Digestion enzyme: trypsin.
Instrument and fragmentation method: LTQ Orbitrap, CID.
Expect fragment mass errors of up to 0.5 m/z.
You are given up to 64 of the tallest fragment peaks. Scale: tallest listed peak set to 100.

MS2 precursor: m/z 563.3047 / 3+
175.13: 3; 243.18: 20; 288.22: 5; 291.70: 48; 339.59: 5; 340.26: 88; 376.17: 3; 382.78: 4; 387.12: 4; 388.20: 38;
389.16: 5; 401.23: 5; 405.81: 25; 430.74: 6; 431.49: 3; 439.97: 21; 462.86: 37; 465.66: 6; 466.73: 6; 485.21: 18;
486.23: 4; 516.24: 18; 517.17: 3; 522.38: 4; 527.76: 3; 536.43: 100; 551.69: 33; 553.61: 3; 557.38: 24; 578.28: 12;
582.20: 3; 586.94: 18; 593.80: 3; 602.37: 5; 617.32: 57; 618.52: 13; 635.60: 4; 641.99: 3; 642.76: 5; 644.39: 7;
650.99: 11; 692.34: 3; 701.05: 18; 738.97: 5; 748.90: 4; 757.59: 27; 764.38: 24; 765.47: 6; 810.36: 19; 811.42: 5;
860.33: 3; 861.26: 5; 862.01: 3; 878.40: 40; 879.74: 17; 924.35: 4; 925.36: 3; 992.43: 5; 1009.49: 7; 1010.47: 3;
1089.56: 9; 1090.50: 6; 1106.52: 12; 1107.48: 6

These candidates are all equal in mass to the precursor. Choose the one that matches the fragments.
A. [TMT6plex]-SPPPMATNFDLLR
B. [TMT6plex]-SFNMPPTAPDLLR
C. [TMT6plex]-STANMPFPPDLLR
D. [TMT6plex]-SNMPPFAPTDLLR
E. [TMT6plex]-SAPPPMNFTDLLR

Choice E ([TMT6plex]-SAPPPMNFTDLLR). The b and y ions that match come to 9 for A, 5 for B, 5 for C, 7 for D and 19 for E.

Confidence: almost certain, 99%
Fragment assignments:
  536.43 b8^2+
  340.26 b5^2+
  617.32 y5
  291.70 b4^2+
  878.40 y7
  388.20 b2
  462.86 b7^2+
  757.59 b12^2+
  405.81 b6^2+
  764.38 y6
  557.38 precursor-H2O^3+
  439.97 y7^2+
  243.18 b3^2+
  810.36 b6
  586.94 b9^2+
  485.21 b3
  516.24 y4
  701.05 b11^2+
  618.52 y5 13C
  1106.52 y9
  578.28 b9-H2O^2+ or b9-NH3^2+
  650.99 y11^2+
  1089.56 y9-NH3
  1009.49 y8
  644.39 b10^2+
  765.47 y6 13C
  1107.48 y9 13C
  1090.50 y9-NH3 13C
  992.43 y8-NH3
  389.16 b2 13C
  288.22 y2
  811.42 b6 13C
  401.23 y3
  602.37 y10^2+
  486.23 b3 13C
  924.35 b7
  382.78 y6^2+
  175.13 y1
  1010.47 y8 13C
  517.17 y4 13C
  582.20 b4
  925.36 b7 13C